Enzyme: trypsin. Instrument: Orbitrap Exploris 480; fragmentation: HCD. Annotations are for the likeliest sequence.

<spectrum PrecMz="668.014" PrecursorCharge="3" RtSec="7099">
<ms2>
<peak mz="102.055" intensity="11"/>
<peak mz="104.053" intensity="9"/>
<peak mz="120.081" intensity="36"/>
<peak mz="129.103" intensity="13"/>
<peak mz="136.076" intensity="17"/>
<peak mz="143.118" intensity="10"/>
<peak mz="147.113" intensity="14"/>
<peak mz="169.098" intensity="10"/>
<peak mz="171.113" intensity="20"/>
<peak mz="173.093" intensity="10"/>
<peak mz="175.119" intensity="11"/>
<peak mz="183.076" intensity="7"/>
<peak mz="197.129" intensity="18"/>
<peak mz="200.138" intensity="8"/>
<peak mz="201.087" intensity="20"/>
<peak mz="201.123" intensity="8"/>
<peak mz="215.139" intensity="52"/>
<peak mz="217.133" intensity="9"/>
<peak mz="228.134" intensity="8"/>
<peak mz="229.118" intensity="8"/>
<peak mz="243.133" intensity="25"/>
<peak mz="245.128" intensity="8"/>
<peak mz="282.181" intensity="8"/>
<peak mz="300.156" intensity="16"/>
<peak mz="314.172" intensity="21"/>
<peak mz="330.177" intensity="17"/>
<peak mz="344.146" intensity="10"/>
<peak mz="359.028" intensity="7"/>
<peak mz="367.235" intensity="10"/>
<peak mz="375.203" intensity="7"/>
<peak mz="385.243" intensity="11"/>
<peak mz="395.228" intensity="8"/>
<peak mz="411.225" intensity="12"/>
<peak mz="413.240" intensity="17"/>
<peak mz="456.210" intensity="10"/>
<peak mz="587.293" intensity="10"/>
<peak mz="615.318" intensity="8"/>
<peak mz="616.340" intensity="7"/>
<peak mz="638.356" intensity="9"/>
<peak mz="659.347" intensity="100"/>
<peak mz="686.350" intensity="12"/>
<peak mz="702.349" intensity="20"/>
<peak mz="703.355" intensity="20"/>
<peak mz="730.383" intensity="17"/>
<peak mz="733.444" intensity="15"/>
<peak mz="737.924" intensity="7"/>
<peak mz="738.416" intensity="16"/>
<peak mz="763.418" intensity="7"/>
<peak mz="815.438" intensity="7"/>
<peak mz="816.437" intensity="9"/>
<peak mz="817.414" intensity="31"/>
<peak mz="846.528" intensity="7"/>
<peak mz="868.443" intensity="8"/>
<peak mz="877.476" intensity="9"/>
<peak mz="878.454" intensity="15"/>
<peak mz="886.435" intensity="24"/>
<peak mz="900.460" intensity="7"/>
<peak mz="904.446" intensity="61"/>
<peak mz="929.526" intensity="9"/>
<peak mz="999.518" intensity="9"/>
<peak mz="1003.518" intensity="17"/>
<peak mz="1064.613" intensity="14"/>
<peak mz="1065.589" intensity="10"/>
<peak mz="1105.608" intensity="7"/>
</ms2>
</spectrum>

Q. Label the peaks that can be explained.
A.
175.119 y(1)
659.347 y(6)
330.177 y(6)++
730.383 y(7)
817.414 y(8)
904.446 y(9)
1003.518 y(10)
201.087 b(2)
314.172 b(3)
413.240 b(4)
615.318 b(6)
886.435 b(9)
999.518 b(10)
183.076 b(2)-H2O
395.228 b(4)-H2O
102.055 a(1)
173.093 a(2)
385.243 a(4)
143.118 int(VA-CO)
169.098 int(AP)
171.113 int(VA)
104.053 imm. M

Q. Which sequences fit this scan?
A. EALVAMVDGLVSSAPSQATR
Confidence: 0.99
Not ruled out: none

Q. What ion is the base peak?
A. m/z 659.347 is assigned as y(6), that is, the last 6 residues (PSQATR), charge 1+.